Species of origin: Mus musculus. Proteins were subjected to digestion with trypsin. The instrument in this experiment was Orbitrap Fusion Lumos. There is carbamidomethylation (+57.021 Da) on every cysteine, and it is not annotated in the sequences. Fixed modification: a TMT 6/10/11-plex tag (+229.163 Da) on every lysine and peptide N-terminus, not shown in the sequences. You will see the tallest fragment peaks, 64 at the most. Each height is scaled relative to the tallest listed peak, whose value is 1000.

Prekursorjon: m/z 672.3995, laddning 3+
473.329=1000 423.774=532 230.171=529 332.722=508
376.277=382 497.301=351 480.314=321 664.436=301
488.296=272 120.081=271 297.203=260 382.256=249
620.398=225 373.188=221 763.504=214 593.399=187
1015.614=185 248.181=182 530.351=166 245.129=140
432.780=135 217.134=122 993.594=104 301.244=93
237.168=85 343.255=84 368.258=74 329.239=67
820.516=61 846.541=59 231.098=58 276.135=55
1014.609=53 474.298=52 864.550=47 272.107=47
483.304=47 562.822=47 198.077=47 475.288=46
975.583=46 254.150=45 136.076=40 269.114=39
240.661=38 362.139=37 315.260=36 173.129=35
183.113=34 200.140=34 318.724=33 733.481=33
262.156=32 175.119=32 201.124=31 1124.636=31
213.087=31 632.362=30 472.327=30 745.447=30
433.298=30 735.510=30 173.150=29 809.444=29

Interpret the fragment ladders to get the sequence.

In neutral form, the 3+ precursor at m/z 672.3995 has a mass of 2014.177 Da.

y series, read from the C-terminus, starting from water plus a proton (19.018):
y1 376.277: +357.259 = K(+229.16)
y2 473.329: +97.052 = P
y3 620.398: +147.069 = F
y4 733.481: +113.083 = L/I
y5 820.516: +87.035 = S
Last y ion to MH+: 1194.67 = an open gap

b ions: N-terminus first, starting mass one proton (1.007):
b1 343.255: +342.248 = L/I with the terminal +229.16
b2 480.314: +137.059 = H
b3 593.399: +113.085 = L/I
b4 664.436: +71.037 = A
b5 763.504: +99.068 = V
b6 864.550: +101.046 = T
b7 993.594: +129.044 = E
b8 1124.636: +131.042 = M

From b 1124.636, y 820.516 and the neutral mass: 71.04 = A

Peptide match IHLAVTEMASLFPK; calc. mass 2014.169 Da. The ladders do not distinguish L from I.

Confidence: confident
Fragment ions:
y1 376.277
y2 473.329
y2++ 237.168
y3 620.398
y4 733.481
y5 820.516
b1 343.255
b2 480.314
b2++ 240.661
b3 593.399
b3++ 297.203
b4 664.436
b4++ 332.722
b5 763.504
b5++ 382.256
b6 864.550
b6++ 432.780
b7 993.594
b7++ 497.301
b8 1124.636
b8++ 562.822
b6-H2O 846.541
b6-H2O++ 423.774
b7-H2O 975.583
b7-H2O++ 488.296
a1 315.260
a5 735.510
int VT-CO 173.129
int VT-H2O 183.113
int VT 201.124
int TE-H2O 213.087
int FP-CO 217.134
int TE 231.098
int FP 245.129
int TEM 362.139
imm F 120.081
intact tag 230.171